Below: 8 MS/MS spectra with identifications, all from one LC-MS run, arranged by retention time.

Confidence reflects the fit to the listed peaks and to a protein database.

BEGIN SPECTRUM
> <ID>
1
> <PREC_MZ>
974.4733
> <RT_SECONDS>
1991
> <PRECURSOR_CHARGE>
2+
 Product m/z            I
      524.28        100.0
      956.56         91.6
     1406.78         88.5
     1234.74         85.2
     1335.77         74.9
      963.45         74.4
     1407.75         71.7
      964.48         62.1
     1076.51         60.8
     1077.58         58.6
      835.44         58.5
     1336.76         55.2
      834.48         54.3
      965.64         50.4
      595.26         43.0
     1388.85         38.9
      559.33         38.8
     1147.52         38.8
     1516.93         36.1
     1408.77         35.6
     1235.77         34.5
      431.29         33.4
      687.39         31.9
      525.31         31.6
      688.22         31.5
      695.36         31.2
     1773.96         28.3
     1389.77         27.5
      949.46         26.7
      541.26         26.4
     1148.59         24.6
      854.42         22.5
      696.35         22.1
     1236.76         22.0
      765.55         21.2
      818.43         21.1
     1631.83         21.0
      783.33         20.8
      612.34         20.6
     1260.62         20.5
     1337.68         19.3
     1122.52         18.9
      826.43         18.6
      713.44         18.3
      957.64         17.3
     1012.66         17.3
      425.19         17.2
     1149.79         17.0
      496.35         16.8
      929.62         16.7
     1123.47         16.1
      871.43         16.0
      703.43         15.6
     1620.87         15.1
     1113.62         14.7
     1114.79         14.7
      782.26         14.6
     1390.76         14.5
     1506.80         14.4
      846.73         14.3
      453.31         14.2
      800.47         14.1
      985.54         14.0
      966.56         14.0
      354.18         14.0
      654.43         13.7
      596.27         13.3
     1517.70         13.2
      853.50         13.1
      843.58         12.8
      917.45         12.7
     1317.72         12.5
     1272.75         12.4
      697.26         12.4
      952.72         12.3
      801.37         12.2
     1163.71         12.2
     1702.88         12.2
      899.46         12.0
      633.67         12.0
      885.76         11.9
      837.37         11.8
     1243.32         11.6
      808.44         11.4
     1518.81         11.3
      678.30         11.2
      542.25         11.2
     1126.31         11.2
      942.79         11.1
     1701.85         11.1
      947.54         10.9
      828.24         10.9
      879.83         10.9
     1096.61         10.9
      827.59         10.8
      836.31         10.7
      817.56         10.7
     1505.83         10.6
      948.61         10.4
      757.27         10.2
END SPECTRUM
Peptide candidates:
#1 AANAGGVATSALEM(ox)QQNAAR via the M+1 peak	95%
Ions assigned: {"b7-NH3": 524.28, "y13": 1406.78, "y11": 1234.74, "y12": 1335.77, "y8": 963.45, "y13+i": 1407.75, "y9": 1076.51, "y12+i": 1336.76, "y7": 834.48, "b8-NH3": 595.26, "b15": 1388.85, "y5": 559.33, "y10": 1147.52, "b16": 1516.93, "y11+i": 1235.77, "y4": 431.29, "y6": 687.39, "b7-NH3+i": 525.31, "b9-H2O": 695.36, "b15+i": 1389.77, "b7": 541.26, "y10+i": 1148.59, "b11-NH3": 854.42, "b8": 612.34, "b14": 1260.62, "b9": 713.44, "b6-NH3": 425.19, "b11": 871.43, "b13": 1113.62, "b10": 800.47, "b8-NH3+i": 596.27, "b11-H2O": 853.50, "y12-H2O": 1317.72, "b18+i": 1702.88, "b7+i": 542.25, "b18": 1701.85, "b13-NH3": 1096.61, "y14": 1505.83}

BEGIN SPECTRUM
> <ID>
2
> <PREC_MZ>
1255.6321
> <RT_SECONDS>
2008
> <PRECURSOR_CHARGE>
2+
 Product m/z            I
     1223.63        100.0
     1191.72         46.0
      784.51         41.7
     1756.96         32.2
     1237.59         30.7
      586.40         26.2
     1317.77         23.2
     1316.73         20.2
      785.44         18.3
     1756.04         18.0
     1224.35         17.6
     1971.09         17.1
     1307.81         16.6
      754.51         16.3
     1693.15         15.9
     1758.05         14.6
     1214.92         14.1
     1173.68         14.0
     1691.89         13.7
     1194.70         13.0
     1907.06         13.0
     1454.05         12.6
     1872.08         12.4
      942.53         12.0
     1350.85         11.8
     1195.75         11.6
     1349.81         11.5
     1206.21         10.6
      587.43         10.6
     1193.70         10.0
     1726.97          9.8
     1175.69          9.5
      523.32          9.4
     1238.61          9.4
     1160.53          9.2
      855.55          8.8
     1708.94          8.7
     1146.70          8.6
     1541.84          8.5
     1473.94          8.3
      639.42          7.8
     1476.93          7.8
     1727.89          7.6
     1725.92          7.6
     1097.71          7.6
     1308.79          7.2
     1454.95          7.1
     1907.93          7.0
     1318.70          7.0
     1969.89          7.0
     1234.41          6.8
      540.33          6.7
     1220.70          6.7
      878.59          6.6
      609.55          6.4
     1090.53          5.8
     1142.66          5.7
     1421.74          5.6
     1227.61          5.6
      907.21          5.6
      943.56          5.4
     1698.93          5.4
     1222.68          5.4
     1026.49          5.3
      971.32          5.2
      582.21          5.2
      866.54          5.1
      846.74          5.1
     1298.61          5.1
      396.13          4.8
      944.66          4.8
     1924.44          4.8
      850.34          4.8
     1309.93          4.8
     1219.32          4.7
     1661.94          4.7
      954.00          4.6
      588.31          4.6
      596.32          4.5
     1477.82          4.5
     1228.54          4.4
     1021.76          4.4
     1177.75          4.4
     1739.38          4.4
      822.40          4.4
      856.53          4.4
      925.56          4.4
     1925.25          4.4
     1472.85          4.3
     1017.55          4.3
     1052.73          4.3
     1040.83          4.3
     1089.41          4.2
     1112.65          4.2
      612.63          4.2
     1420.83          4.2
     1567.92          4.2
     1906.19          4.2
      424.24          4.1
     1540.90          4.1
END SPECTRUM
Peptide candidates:
#1 GGQVVVVDGGTSHGVAM(ox)SAPTPGASVR via the M+1 peak	99%
Ions assigned: {"y8": 784.51, "y6": 586.40, "y14": 1316.73, "y8+i": 785.44, "y19": 1756.04, "b8": 754.51, "b21-NH3": 1907.06, "y10": 942.53, "b15+i": 1350.85, "b15": 1349.81, "y6+i": 587.43, "b13": 1193.70, "b19+i": 1726.97, "b13-H2O": 1175.69, "b6-NH3": 523.32, "y12": 1160.53, "y9": 855.55, "b19-NH3": 1708.94, "b7": 639.42, "b19": 1725.92, "b21-NH3+i": 1907.93, "b6": 540.33, "y19(2+)": 878.59, "y12-H2O": 1142.66, "y10+i": 943.56, "y18": 1698.93, "a14": 1222.68, "y9+i": 856.53, "y10-NH3": 925.56, "b16": 1420.83, "b17": 1567.92, "b5-NH3": 424.24, "y16": 1540.90}

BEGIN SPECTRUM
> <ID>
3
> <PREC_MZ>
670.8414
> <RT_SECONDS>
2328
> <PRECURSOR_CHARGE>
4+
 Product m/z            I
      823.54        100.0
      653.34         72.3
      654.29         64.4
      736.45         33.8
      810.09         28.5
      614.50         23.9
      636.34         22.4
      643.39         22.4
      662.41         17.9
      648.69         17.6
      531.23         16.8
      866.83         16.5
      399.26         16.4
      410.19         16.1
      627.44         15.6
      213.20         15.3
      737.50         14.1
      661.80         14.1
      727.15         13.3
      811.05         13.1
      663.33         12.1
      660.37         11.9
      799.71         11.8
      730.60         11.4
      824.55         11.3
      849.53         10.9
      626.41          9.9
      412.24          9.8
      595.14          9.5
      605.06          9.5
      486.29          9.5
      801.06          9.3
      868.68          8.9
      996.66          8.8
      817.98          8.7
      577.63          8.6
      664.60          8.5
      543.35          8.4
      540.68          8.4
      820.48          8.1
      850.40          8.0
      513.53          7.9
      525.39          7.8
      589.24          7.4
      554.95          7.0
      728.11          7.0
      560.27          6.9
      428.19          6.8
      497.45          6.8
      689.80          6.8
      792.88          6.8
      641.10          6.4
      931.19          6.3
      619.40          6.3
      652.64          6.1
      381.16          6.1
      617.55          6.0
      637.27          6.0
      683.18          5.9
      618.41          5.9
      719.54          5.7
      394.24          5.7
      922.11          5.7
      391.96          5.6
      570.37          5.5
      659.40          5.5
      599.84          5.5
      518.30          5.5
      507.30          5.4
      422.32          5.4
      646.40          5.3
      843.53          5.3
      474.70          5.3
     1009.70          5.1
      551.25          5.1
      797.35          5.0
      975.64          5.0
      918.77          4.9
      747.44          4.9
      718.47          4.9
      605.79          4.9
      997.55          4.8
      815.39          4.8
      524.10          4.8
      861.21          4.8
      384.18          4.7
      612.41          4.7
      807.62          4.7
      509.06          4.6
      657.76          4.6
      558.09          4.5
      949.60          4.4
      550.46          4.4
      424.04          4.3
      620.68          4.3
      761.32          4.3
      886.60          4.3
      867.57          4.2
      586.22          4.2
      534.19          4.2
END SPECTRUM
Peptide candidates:
#1 VIADKHGVQLFEDC(cam)AQAHAASINGK via the M+1 peak	98%
Organism: Cutibacterium granulosum
Ions assigned: {"y23(3+)": 823.54, "y14(2+)": 736.45, "y15(2+)": 810.09, "y12(2+)": 614.50, "y7-NH3": 643.39, "y16(2+)": 866.83, "b4": 399.26, "y12(3+)": 410.19, "b2": 213.20, "b13(2+)": 727.15, "y7": 660.37, "y22(3+)": 799.71, "b11(2+) or b16(3+)": 605.06, "y15-H2O(2+)": 801.06, "y9": 868.68, "y10": 996.66, "b6": 664.60, "b8": 820.48, "y5": 518.30, "y10+i": 997.55}

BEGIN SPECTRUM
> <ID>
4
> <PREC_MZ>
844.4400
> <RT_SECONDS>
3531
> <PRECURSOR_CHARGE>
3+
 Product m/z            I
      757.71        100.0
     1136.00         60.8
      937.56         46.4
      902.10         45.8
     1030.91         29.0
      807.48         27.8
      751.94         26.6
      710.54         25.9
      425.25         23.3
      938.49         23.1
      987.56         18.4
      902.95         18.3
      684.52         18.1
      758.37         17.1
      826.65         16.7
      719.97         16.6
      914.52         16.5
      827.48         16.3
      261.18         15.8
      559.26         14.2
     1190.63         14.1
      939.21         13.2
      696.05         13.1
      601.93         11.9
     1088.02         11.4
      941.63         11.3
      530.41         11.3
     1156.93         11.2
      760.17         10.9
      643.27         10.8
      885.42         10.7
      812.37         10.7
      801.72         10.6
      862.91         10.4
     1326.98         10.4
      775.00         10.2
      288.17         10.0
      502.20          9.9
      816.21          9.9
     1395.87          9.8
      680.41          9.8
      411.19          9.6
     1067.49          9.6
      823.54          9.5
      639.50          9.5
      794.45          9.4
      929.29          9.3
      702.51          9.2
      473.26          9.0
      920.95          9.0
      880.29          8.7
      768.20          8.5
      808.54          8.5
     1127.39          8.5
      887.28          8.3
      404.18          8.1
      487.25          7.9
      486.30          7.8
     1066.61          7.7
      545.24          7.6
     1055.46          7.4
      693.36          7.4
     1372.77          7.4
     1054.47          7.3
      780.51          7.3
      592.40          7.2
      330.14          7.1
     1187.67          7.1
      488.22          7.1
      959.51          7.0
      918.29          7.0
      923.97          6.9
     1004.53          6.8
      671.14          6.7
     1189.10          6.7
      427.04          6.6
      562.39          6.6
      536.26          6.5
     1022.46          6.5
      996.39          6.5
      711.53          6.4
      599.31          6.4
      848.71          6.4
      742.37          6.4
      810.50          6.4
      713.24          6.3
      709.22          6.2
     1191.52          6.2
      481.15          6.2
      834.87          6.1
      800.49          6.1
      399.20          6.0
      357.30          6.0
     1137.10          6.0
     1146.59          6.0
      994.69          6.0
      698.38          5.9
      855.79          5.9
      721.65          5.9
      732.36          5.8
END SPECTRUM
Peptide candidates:
#1 LFPLSVAGAFHSVHMEPAVDHLR via the M+1 peak	99%
Ions assigned: {"y21(3+)": 757.71, "y21(2+)": 1136.00, "y17(2+)": 937.56, "y16(2+)": 902.10, "y19(2+)": 1030.91, "y7": 807.48, "y6 or b7-H2O": 710.54, "y3": 425.25, "b2": 261.18, "y14(3+)": 559.26, "y12(2+)": 696.05, "y16(3+) or b17-H2O(3+)": 601.93, "b16(2+)": 862.91, "y2": 288.17, "y9": 1067.49, "y5 or b6-H2O": 639.50, "y7+i": 808.54, "y6-NH3": 693.36, "a3": 330.14, "y10-NH3": 1187.67, "b14(2+)": 732.36}

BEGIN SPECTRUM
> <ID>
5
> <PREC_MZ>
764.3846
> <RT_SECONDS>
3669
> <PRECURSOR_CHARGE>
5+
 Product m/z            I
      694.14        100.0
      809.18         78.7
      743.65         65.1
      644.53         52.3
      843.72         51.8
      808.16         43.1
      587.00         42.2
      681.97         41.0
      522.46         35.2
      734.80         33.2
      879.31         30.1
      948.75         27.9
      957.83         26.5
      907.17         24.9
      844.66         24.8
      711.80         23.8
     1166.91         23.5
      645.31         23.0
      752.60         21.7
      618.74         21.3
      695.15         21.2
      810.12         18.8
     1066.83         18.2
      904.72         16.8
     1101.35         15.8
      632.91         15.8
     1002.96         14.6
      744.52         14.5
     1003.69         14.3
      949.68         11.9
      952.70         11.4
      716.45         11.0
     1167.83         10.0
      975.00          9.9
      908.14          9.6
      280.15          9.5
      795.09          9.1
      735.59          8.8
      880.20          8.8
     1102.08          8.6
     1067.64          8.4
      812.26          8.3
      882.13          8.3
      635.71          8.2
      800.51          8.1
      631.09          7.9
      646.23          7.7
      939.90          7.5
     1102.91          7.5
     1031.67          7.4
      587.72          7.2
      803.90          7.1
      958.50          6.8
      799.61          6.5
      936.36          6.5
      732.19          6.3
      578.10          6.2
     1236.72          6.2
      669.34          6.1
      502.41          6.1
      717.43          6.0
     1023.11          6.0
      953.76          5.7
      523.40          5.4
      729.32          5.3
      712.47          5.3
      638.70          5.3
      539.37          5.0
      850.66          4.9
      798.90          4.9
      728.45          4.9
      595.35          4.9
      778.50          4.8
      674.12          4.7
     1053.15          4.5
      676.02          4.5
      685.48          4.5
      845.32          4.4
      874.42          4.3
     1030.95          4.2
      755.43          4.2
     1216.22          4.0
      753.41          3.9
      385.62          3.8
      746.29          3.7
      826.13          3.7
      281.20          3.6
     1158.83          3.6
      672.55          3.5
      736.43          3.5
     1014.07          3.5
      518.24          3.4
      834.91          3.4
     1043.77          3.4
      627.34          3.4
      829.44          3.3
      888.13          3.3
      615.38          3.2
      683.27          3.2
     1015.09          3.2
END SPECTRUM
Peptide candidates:
#1 NGVHTLDHEWAENLPVTFAAEVVDEPGNHIPRPR via the M+1 peak	90%
#2 NGVHTLDHEWAEN(deam)LPVTFAAEVVDEPGNHIPRPR	5%
Deamidation and a 13C precursor both add about 1 Da.
Organism: Cutibacterium granulosum
Ions assigned under the best match: {"y12(2+)": 694.14, "b14(2+)": 809.18, "y13(2+)": 743.65, "y11(2+)": 644.53, "y15(2+)": 843.72, "y14(2+)": 808.16, "y10(2+)": 587.00, "y9(2+)": 522.46, "y20(3+)": 734.80, "y16(2+)": 879.31, "b17(2+) or b26(3+)": 957.83, "b16(2+)": 907.17, "b21(2+)": 1166.91, "b13(2+)": 752.60, "b19(2+)": 1066.83, "y20(2+)": 1101.35, "y18(2+)": 1002.96, "y17(2+)": 952.70, "b20(2+)": 1102.08, "b8": 874.42, "b18(2+)": 1030.95}

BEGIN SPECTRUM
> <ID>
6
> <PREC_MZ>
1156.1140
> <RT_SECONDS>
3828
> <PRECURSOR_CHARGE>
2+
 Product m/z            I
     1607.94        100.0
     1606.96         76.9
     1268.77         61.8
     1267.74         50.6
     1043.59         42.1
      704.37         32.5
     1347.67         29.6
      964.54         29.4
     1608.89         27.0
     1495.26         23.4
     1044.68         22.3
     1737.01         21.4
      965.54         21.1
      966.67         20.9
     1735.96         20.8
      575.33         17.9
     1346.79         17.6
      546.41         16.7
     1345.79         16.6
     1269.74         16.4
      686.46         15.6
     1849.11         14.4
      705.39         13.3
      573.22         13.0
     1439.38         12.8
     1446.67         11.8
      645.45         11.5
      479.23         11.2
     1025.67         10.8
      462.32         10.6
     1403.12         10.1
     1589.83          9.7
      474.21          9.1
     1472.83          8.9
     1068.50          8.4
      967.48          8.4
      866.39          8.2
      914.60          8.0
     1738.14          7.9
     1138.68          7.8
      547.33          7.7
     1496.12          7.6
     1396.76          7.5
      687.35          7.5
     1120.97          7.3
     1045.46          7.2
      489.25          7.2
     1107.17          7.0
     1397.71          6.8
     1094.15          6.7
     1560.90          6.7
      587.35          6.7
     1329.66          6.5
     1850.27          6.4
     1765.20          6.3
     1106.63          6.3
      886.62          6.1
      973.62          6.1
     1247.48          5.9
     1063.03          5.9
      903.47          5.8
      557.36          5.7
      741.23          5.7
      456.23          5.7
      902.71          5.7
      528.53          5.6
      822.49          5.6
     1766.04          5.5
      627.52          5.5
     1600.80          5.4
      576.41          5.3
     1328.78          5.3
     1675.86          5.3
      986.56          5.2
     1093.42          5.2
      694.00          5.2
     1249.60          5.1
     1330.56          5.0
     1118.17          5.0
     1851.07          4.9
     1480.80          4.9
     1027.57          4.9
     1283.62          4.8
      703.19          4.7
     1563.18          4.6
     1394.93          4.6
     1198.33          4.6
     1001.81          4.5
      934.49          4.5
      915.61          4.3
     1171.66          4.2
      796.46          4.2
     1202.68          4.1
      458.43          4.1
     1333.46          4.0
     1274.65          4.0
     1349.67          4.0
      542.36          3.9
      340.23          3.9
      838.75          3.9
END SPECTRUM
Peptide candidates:
#1 SKFVIEPLEPGFGYTVGNSLR via the M+1 peak	99%
Organism: Cutibacterium granulosum
Ions assigned: {"y15": 1606.96, "y12": 1267.74, "b9": 1043.59, "b6": 704.37, "b9+i": 1044.68, "y16+i": 1737.01, "y16": 1735.96, "b5": 575.33, "y5": 546.41, "b6-H2O": 686.46, "y17": 1849.11, "b6+i": 705.39, "y6": 645.45, "b9-H2O": 1025.67, "b4": 462.32, "y15-NH3": 1589.83, "b8": 914.60, "y13": 1396.76, "y4": 489.25, "y13+i": 1397.71, "y17+i": 1850.27, "b16": 1765.20, "a8": 886.62, "b16+i": 1766.04, "y6-H2O": 627.52, "b5+i": 576.41, "y12-H2O": 1249.60, "b8+i": 915.61}

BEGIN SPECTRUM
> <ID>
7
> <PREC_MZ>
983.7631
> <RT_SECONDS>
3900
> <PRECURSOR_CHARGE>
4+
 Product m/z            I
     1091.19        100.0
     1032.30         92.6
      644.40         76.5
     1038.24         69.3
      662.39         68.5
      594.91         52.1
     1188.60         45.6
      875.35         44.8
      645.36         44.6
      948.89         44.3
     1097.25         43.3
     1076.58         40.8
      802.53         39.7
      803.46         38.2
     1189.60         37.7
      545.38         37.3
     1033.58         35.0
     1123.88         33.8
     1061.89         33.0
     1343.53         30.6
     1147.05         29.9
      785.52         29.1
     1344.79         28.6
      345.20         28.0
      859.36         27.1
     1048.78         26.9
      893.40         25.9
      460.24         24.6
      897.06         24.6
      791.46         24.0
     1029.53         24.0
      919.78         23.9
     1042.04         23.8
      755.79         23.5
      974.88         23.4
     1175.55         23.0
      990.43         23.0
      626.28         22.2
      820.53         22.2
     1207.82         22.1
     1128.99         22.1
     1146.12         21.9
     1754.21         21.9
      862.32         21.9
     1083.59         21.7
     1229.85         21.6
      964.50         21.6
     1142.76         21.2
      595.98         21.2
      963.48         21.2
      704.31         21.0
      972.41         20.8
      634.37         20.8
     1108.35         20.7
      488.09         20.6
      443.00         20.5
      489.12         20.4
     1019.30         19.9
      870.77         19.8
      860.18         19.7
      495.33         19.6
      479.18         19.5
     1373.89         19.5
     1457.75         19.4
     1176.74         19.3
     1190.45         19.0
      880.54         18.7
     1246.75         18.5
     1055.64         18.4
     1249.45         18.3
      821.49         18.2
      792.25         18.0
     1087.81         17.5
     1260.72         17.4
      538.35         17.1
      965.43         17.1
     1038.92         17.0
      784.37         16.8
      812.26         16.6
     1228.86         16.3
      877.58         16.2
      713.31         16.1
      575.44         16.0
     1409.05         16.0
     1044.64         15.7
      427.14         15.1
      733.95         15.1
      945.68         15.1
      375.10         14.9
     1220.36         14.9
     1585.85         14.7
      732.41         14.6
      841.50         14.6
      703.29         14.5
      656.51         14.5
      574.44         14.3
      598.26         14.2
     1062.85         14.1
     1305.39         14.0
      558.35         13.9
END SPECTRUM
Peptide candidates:
#1 TFSGLGVSAGIGQAPALLVEPAPGLPARDPKGDTDDDVAR via the M+1 peak	98%
Ions assigned: {"y20(2+)": 1032.30, "b7-H2O": 644.40, "y31(3+)": 1038.24, "b7": 662.39, "y11(2+)": 594.91, "y11": 1188.60, "y23(3+) or b9-H2O": 802.53, "y11+i": 1189.60, "y34(3+)": 1123.88, "y32(3+)": 1061.89, "b15 or y26(2+)": 1343.53, "y3": 345.20, "b10-H2O": 859.36, "y4": 460.24, "y7": 791.46, "b12-H2O": 1029.53, "y27(3+)": 919.78, "b13": 1175.55, "b11": 990.43, "b9": 820.53, "y22(2+)": 1146.12, "y35(3+)": 1142.76, "y9": 963.48, "b11-H2O": 972.41, "b13+i": 1176.74, "b14": 1246.75, "b10": 877.58, "y5": 575.44}

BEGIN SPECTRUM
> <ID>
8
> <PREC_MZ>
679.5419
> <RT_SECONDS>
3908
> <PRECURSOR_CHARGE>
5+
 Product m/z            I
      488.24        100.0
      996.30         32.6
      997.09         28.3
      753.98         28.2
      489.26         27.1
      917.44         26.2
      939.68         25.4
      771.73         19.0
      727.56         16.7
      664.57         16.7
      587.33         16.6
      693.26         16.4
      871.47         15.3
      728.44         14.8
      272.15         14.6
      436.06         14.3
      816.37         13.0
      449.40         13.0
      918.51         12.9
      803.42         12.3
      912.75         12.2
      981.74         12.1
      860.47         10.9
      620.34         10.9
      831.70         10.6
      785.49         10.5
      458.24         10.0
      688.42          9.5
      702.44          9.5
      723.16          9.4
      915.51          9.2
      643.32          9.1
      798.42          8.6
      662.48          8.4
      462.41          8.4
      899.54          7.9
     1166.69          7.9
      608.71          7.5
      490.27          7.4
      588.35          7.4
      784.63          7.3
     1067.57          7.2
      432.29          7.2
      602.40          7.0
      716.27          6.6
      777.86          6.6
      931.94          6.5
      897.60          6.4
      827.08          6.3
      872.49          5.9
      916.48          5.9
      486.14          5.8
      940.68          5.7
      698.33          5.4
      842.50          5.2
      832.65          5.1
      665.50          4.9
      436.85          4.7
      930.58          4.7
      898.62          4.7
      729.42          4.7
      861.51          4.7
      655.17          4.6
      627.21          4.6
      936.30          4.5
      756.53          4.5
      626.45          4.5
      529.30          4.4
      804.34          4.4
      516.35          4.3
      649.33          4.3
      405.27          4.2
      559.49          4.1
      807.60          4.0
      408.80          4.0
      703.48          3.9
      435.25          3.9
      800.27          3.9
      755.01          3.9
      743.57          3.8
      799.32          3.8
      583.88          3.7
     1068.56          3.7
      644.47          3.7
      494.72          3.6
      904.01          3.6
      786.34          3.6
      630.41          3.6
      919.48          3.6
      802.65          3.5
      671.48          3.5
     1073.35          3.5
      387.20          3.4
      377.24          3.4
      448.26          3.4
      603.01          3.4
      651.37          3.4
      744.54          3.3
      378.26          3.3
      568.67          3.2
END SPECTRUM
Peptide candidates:
#1 FRHDVVDVNPHTLMTDIPGIFAGGDTVPSER via the M+1 peak	95%
#2 FRHDVVDVN(deam)PHTLMTDIPGIFAGGDTVPSER	5%
Deamidation and a 13C precursor both add about 1 Da.
Ions assigned under the best match: {"y4": 488.24, "b17(2+)": 996.30, "y4+i": 489.26, "y9": 917.44, "b16(2+)": 939.68, "b17(3+)": 664.57, "y5": 587.33, "y16(2+)": 816.37, "y9+i": 918.51, "y7": 803.42, "y8": 860.47, "b14(2+)": 831.70, "y6": 688.42, "y5+i": 588.35, "y18(2+)": 931.94, "y8+i": 861.51, "y7+i": 804.34}

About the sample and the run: Taxonomy: Cutibacterium granulosum DSM 20700. Enzyme used for proteolysis: trypsin. The measurements used Orbitrap Fusion Lumos as the mass spectrometer and CID for fragmentation. Expect fragment mass errors of up to 0.5 m/z.